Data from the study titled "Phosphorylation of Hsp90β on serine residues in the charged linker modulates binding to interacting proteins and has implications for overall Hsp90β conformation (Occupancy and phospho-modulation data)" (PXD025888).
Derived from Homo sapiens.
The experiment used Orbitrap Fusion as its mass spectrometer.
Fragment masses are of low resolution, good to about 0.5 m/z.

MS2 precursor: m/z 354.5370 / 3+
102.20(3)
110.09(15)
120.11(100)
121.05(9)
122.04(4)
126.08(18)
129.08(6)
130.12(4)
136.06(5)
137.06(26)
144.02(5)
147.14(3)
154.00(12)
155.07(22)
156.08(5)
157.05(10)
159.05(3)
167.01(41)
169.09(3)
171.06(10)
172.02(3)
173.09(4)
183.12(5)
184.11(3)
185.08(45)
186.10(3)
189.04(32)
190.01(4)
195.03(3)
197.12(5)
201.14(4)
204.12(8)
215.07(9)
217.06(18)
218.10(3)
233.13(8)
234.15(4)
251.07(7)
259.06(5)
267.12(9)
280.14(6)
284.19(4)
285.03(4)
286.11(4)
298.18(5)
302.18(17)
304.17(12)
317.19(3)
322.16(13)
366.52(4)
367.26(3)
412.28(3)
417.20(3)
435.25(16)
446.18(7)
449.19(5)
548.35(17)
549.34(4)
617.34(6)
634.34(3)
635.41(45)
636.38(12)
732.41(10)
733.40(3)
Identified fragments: y5 = 635.41; y1 = 185.08; y1-H2O = 167.01; a2 = 189.04; b2 = 217.06; y4 = 548.35; a3 = 302.18; y3 = 435.25; Imm-H = 110.09; y2 = 322.16; y5 isotope = 636.38; y2-H2O = 304.17; y6 = 732.41; y4 isotope = 549.34; y3-H2O = 417.20; y6 isotope = 733.40
First choice: SELPSLIHR(+10.01)
How sure: almost certain
Competing matches: n/a
Modifications: a heavy SILAC label on R9
Error: -1.2 ppm
Source protein: DNA repair endonuclease XPF (ERCC4, Q92889)
Residues: 693-701
Protein's organism: Homo sapiens
Precursor neutral mass: 1060.589 Da
Residues whose order the peaks leave open: S1-E2